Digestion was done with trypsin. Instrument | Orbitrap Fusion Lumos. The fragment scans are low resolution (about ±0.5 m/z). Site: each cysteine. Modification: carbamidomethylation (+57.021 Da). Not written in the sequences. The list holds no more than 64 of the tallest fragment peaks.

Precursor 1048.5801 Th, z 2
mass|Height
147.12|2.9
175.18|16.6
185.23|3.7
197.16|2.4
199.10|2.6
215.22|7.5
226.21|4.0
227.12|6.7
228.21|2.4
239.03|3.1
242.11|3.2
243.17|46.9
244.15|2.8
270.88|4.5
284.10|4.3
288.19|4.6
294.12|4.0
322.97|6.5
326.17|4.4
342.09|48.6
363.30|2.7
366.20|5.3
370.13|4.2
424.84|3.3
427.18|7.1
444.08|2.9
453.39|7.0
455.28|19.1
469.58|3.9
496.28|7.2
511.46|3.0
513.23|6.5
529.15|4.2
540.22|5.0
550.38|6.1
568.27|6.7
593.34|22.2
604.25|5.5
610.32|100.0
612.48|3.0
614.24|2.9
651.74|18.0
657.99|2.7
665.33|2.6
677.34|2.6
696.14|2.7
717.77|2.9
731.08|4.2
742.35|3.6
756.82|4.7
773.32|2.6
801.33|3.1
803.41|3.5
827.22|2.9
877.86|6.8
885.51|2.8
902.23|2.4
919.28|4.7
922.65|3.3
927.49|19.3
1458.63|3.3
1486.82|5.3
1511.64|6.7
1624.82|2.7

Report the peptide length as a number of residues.
17 amino acid residues.

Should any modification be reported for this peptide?
No, there is none to report.

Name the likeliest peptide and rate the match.
LEVIIPERYPFEPPQIR
How sure: firm

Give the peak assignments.
175.18 (y1), 215.22 (a2), 243.17 (b2), 288.19 (y2), 342.09 (b3), 427.18 (a4), 455.28 (b4), 496.28 (y4-NH3), 513.23 (y4), 540.22 (a5), 550.38 (b5-H2O), 568.27 (b5), 593.34 (y5-NH3), 610.32 (y5), 651.74 (y10(2+)), 665.33 (b6), 922.65 (a8), 927.49 (y15(2+)), 1486.82 (b12), 1511.64 (y12-NH3), 1624.82 (y13-NH3)